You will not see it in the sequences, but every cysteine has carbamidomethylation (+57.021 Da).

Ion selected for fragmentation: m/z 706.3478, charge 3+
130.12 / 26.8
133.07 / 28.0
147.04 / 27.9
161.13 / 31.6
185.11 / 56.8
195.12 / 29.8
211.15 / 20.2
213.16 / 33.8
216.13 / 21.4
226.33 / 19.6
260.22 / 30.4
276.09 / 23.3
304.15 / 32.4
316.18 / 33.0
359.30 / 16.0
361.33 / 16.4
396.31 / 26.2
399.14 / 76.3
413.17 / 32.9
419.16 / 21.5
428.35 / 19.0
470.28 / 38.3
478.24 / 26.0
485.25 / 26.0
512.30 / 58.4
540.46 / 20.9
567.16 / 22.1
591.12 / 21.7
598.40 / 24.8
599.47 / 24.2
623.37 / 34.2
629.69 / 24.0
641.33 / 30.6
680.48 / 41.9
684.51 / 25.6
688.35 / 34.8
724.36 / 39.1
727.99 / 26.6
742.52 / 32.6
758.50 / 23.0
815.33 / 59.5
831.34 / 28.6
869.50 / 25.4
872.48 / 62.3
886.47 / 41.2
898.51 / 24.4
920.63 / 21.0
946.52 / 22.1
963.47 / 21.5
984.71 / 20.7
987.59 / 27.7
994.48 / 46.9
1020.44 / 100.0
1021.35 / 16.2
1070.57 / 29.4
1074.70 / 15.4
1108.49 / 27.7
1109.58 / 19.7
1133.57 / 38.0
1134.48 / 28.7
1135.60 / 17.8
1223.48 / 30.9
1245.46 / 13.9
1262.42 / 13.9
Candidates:
1) [Delta:H(2)C(2)]-VSADLETIQM[Oxidation]TASLAMHEK, 90%
Modified residues: an acetaldehyde adduct on the N-terminus and oxidation on M10 | Calculated monoisotopic mass: 2116.0180 Da | Precursor mass error: +1.7 ppm | Cleavages seen: 11 of 18 | Protein match: Vitellogenin 4 precursor (vtg4, A0A8M1NAN4) | Position in protein: 406-424 | Order not fixed by the main ion series: V1-S2, A3-D4, Q9-T11, S13-M16
Fragment ions:
130.12 / 26.8 = y1-NH3
133.07 / 28.0 = ?
147.04 / 27.9 = y1
161.13 / 31.6 = ?
185.11 / 56.8 = a2
195.12 / 29.8 = b2-H2O
211.15 / 20.2 = ?
213.16 / 33.8 = b2
216.13 / 21.4 = ?
226.33 / 19.6 = ?
260.22 / 30.4 = ?
276.09 / 23.3 = y2
304.15 / 32.4 = ?
316.18 / 33.0 = ?
359.30 / 16.0 = ?
361.33 / 16.4 = ?
396.31 / 26.2 = ?
399.14 / 76.3 = b4
413.17 / 32.9 = y3
419.16 / 21.5 = ?
428.35 / 19.0 = b8^2
470.28 / 38.3 = ?
478.24 / 26.0 = ?
485.25 / 26.0 = y9-H2O^2
512.30 / 58.4 = b5
540.46 / 20.9 = ?
567.16 / 22.1 = ?
591.12 / 21.7 = ?
598.40 / 24.8 = ?
599.47 / 24.2 = ?
623.37 / 34.2 = b6-H2O
629.69 / 24.0 = ?
641.33 / 30.6 = b6
680.48 / 41.9 = ?
684.51 / 25.6 = ?
688.35 / 34.8 = y12^2
724.36 / 39.1 = b7-H2O
727.99 / 26.6 = ?
742.52 / 32.6 = b7
758.50 / 23.0 = ?
815.33 / 59.5 = y7
831.34 / 28.6 = ?
869.50 / 25.4 = y8-NH3
872.48 / 62.3 = ?
886.47 / 41.2 = y8
898.51 / 24.4 = ?
920.63 / 21.0 = ?
946.52 / 22.1 = ?
963.47 / 21.5 = ?
984.71 / 20.7 = ?
987.59 / 27.7 = y9 or y18-H2O^2
994.48 / 46.9 = ?
1020.44 / 100.0 = ?
1021.35 / 16.2 = ?
1070.57 / 29.4 = ?
1074.70 / 15.4 = ?
1108.49 / 27.7 = ?
1109.58 / 19.7 = ?
1133.57 / 38.0 = ?
1134.48 / 28.7 = ?
1135.60 / 17.8 = ?
1223.48 / 30.9 = ?
1245.46 / 13.9 = ?
1262.42 / 13.9 = ?

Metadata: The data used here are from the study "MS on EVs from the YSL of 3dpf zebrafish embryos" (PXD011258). Sample origin: Danio rerio. Sample conditions: material: extracellular vesicles. Digestion protease: trypsin. The fragmentation method was HCD, and the measurements were made on LTQ Orbitrap. Fragments were measured at unit resolution, so match them within 0.5 m/z.